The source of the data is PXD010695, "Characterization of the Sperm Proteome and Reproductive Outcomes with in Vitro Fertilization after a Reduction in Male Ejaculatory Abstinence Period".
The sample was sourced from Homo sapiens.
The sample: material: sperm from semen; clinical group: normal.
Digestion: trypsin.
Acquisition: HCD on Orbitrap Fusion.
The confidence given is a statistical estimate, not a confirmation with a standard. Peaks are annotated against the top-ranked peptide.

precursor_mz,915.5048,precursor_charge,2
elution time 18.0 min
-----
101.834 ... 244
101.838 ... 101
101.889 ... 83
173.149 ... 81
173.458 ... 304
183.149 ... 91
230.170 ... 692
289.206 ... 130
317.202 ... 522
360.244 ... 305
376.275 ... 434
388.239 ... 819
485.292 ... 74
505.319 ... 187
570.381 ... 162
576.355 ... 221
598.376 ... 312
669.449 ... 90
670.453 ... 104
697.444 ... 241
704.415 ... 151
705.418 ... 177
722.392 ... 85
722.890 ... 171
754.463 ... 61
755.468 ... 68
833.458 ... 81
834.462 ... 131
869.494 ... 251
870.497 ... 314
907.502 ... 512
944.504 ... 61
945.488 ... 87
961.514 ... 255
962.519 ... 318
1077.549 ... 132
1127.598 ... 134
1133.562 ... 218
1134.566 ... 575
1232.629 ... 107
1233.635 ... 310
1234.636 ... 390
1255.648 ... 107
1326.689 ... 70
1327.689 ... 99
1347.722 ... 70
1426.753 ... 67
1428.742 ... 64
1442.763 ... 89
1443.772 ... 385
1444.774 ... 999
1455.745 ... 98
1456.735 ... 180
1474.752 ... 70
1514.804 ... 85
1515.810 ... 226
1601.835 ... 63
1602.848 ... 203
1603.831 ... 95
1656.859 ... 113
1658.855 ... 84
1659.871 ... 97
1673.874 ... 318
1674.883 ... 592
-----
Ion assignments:
376.275 y1
505.319 y2
576.355 y3
704.415 y4
833.458 y5
961.514 y6
1133.562 y8
1232.629 y9
1442.763 y11
317.202 b1
388.239 b2
485.292 b3
598.376 b4
697.444 b5
754.463 b6
869.494 b7
289.206 a1
360.244 a2
570.381 a4
669.449 a5
230.170 tag ion
Interpretation: (+229.16)-SAPIVGDQEQAEK(+229.16), near certain, 99%
PTMs: a TMT 6/10/11-plex tag on the N-terminus and a TMT 6/10/11-plex tag on K13
Chemical formula: C73[13C]8H134N18[15N]2O27
Calculated mass: 1828.9936 Da
Share of listed intensity explained: 39%
Bond coverage: 12 of 12
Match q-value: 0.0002
Taxon: Homo sapiens
Precursor neutral mass: 1828.995 Da